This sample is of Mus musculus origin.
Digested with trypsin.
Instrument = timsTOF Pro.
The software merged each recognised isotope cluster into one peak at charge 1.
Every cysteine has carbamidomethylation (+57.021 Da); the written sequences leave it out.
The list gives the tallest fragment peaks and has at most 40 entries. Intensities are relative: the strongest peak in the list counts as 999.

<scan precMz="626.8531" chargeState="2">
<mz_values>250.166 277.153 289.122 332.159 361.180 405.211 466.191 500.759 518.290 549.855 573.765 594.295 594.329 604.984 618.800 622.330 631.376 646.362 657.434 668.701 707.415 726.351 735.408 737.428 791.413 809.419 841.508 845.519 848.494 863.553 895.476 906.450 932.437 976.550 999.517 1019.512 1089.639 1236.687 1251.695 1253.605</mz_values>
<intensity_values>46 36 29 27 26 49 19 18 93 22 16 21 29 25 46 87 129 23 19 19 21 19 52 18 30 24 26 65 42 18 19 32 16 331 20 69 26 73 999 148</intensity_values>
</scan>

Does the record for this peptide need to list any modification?
Yes, record hydroxyisobutyrylation on K4.

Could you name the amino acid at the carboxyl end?
Arginine, R.

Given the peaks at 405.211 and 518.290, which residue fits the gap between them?
The gap amounts to 113.079; the matching residue is leucine or isoleucine (L/I) at residue mass 113.084.

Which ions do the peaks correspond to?
405.21	y3+ +TER
518.29	y4+ +L
631.38	y5+ +I
845.52	y6+ +K(hib)
976.55	y7+ +M
1089.64	y8+ +L
277.15	b2+ +YL
622.33	b4+ +MK(hib)
735.41	b5+ +I
848.49	b6+ +L
594.33	a4+
707.42	a5+

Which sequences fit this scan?
YLMK(hib)ILTER (0.90)

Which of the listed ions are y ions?
y3, y4, y5, y6, y7 and y8.